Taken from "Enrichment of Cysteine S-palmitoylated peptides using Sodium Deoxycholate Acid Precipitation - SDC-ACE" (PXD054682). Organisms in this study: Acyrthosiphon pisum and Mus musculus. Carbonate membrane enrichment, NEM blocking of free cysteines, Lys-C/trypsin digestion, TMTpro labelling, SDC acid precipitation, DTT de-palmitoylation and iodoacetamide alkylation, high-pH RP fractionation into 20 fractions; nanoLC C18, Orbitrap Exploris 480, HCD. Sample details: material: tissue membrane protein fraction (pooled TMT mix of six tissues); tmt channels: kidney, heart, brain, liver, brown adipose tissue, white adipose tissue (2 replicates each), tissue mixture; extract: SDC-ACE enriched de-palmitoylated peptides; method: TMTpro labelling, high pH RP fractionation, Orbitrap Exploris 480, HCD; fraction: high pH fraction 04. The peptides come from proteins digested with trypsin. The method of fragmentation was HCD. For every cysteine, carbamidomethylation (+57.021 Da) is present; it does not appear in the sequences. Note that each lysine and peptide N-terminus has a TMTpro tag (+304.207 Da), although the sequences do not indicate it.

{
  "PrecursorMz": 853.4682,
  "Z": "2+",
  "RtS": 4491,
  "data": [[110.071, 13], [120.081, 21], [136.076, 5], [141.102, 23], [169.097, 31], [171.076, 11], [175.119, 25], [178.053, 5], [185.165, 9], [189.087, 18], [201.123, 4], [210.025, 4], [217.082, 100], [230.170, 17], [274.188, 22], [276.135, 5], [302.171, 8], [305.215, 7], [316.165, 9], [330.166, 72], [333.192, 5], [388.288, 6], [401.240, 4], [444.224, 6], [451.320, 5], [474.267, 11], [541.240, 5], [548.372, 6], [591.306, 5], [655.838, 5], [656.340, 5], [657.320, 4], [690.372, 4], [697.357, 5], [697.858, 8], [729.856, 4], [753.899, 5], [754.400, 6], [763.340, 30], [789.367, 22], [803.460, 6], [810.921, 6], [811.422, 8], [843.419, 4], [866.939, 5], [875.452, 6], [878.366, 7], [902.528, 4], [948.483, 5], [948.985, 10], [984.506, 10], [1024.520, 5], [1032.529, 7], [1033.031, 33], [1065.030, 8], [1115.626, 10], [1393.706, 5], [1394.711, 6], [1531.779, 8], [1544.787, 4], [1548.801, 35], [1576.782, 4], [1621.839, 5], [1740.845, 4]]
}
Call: GNDVLVIECNLR (prob. 90%)
PTMs: only the fixed ones
Mass error: +3.8 ppm
Bonds covered: 5 of 11
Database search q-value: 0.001
Precursor neutral mass: 1704.922 Da
Residues whose order the peaks leave open: G1-D3, I7-L11
Fragment annotation:
m/z 175.119: y1
m/z 1115.626: y9
m/z 591.306: b3
m/z 690.372: b4
m/z 803.460: b5
m/z 902.528: b6
m/z 305.215: intact tag